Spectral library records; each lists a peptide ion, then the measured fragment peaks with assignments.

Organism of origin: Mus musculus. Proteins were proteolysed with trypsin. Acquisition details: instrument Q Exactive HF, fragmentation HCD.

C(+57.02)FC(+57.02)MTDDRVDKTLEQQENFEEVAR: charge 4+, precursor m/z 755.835
110.07=8.9
116.02=8.2
120.08=56.5 F immonium
129.10=31.2
130.09=23.5
133.04=43.7 a1
136.08=29.0
147.11=34.1
161.04=7.9
175.12=27.2 y1
187.14=9.5 internal TL-CO
189.10=11.9
193.10=27.8
201.12=8.3
215.14=12.0 internal TL
216.08=8.1
217.10=10.0
221.09=23.9
235.09=10.2
240.10=18.8 internal EQ-H2O
244.13=8.1 internal DK
244.17=14.2
246.13=9.1
246.16=10.4 y2
258.11=10.0 internal EQ
260.20=12.5
263.08=19.0
264.08=8.5
280.11=100.0 a2
282.11=8.0
303.31=11.7
308.11=38.0 b2
345.23=20.1 y3
420.23=25.0
468.14=23.6 b3
472.25=11.0
474.27=24.0 y4
589.78=8.7
603.31=33.1 y5
632.31=11.9
642.36=8.7
646.32=8.8
654.29=16.0
750.38=33.5 y6
770.42=9.0
847.39=9.0 y7-NH3
864.42=37.1 y7
880.42=9.2
926.47=11.1
976.45=8.4
984.55=21.2
993.46=24.5 y8
1092.50=37.3
1104.51=8.1 y9-NH3
1121.53=28.8 y9
1161.52=10.2
1178.55=46.0
1218.64=8.5
1232.56=8.6 y10-NH3
1249.58=8.5 y10
1252.53=15.1
1291.64=8.8
1337.61=17.1
1365.61=12.2
Estimated confidence: very strong

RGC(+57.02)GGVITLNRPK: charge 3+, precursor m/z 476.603
110.07=8.3
112.09=3.3 R-NH3 immonium
115.09=3.5
120.08=11.0
129.10=36.2 y1-H2O
130.09=9.5 y1-NH3
136.08=11.8
142.12=3.0
147.11=12.2 y1
157.11=4.0
158.09=3.3
173.13=4.0
175.12=12.5
187.14=17.3 internal IT-CO
197.13=5.0 internal IT-H2O
201.12=4.0
215.14=8.5 internal IT
218.15=3.0
226.16=3.7 y2-H2O
230.15=2.8
244.17=9.9 y2
249.10=3.0
254.13=8.4
258.14=3.1
269.96=7.2
271.15=7.1 internal NR
276.13=3.4
290.15=6.4
294.15=2.8
299.95=3.3
383.24=2.8 y3-NH3
384.24=7.9 internal LNR
386.22=6.2
400.27=3.7 y3
431.18=8.9 b4
460.21=10.9 a5
471.18=2.9 b5-NH3
485.28=10.3 internal TLNR
488.20=63.2 b5
497.28=8.0 y4-NH3
499.30=7.1
514.31=35.8 y4
534.23=9.0
542.25=8.6
550.30=5.1
559.28=100.0 a6
561.28=5.2
587.27=87.5 b6
598.37=3.1
600.35=12.3
605.27=6.4
610.37=3.9 y5-NH3
627.39=37.4 y5
672.36=19.9 a7
684.42=2.9
700.36=12.4 b7
711.42=9.7 y6-NH3
713.43=3.1
728.44=71.0 y6
773.41=3.6 a8
783.40=6.1 b8-H2O
801.41=4.3 b8
825.43=5.7
841.53=13.6 y7
Estimated confidence: very strong